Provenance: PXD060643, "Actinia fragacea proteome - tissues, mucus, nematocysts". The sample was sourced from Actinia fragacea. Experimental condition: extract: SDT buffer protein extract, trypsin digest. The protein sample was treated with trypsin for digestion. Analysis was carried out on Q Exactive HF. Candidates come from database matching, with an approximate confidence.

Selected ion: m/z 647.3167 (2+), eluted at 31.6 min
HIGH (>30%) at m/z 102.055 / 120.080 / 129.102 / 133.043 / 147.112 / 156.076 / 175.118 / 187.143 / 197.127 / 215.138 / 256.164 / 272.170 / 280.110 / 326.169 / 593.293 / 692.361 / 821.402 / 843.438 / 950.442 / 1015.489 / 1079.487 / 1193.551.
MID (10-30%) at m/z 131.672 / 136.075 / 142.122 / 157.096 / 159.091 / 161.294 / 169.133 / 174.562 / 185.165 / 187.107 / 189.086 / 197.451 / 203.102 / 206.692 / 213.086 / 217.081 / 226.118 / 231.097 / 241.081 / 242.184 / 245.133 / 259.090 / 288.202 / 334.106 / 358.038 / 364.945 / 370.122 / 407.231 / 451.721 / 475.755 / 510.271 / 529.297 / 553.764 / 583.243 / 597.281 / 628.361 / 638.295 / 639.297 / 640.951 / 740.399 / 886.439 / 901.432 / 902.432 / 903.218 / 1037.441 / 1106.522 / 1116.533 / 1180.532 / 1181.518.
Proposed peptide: LTEEEVGEM[Oxidation]IK (prob. 99%)
PTMs: oxidation on M9
Chemical formula: C54H92N12O22S
Precursor error: +1.4 ppm
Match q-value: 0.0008
Protein match: Calmodulin-like (LOC116305663, A0A6P8IVY9)
Order not shown by the fragments: G7-E8, M9-I10
Assignments: 102.055 immonium E; 129.102 y1-H2O+; 147.112 y1+; 187.143 a2+; 197.127 b2-H2O+; 215.138 b2+; 242.184 y2-H2O+; 326.169 b3-H2O+; 334.106 internal GEM[Oxidation]; 407.231 y3+; 529.297 y5-CH4SO+; 593.293 y5+; 628.361 y6-CH4SO+; 692.361 y6+; 821.402 y7+; 950.442 y8+; 1015.489 y9-CH4SO+; 1079.487 y9+; 1116.533 y10-CH4SO+; 1180.532 y10+